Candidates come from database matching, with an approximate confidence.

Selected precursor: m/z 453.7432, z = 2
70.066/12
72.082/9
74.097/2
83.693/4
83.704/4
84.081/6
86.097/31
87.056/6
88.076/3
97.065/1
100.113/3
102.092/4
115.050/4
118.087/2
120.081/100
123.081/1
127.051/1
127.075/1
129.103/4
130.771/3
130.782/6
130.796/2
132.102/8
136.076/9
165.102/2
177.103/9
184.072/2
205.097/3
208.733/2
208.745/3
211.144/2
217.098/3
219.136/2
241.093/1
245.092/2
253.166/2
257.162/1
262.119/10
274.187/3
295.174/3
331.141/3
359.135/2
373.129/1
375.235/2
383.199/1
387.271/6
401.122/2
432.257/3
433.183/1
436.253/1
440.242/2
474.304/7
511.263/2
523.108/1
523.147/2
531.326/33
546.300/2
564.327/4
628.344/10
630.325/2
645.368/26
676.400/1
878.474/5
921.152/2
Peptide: GGFNGSLRV
Certainty: very high
Mods: none; Elemental formula: C39H63N13O12; Calculated monoisotopic mass: 905.4719 Da; Intensity explained: 66%; Bonds covered: 7 of 8; Observed mass: 905.472 Da
Peaks accounted for: 120.081 F immonium | 531.326 y5 | 86.097 L/I immonium | 645.368 y6 | 628.344 y6-NH3 | 262.119 b3 | 72.082 V immonium | 177.103 internal-GF-CO | 474.304 y4 | 87.056 a2 | 387.271 y3 | 115.050 b2 | 274.187 y2 | 205.097 internal-GF | 359.135 b4-NH3 | 118.087 y1 | 433.183 b5 | 257.162 y2-NH3

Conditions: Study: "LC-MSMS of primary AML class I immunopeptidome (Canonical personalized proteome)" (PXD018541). The sample material stems from Homo sapiens. Conditions of this sample: material: leukemic blasts; clinical group: acute myeloid leukemia; extract: MHC class I peptides. These peptides were analyzed without prior protease digestion. Analysis was carried out on Q Exactive HF.